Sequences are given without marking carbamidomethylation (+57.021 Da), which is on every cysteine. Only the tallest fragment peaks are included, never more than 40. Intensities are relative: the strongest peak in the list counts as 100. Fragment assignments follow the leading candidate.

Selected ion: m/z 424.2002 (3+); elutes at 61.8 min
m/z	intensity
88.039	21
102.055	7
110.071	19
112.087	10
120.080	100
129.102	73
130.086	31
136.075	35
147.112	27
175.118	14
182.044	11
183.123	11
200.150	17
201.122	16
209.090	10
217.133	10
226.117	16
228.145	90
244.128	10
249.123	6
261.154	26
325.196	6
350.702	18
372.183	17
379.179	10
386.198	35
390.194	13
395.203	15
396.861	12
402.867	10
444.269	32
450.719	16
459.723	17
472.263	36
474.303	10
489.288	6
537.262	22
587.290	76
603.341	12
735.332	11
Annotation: 147.112 is y(1)+ +K | 261.154 is y(2)+ +N | 390.194 is y(3)+ +E | 537.262 is y(4)+ +F | 228.145 is b(2)+ +RA | 325.196 is b(3)+ +P | 472.263 is b(4)+ +F | 587.290 is b(5)+ +D | 129.102 is y(1)-H2O+ | 130.086 is y(1)-NH3+ | 244.128 is y(2)-NH3+ | 372.183 is y(3)-H2O+ | 200.150 is a(2)+ | 444.269 is a(4)+ | 402.867 is parent-CH4SO+++ | 88.039 is immonium D | 102.055 is immonium E | 112.087 is immonium R-NH3 | 120.080 is immonium F
Proposed peptide: RAPFDM(+15.99)FENK (high)
Chemical formula: C56H83N15O17S | Mass error: -1.9 ppm | Matched intensity: 67% | Backbone bonds with an ion: 8 of 9 | Protein match: HSP90A (MEDL_57432, A0A8S3UNI6) | Observed mass: 1269.579 Da | Order not shown by the fragments: R1-A2

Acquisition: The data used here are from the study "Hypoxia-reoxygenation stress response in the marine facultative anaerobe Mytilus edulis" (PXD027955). The sample was prepared from Mytilus edulis. Sample conditions: material: digestive gland mitochondria; extract: phosphoprotein enrichment; treatment: normoxic control. The peptides result from digestion with trypsin. MS used: Q Exactive.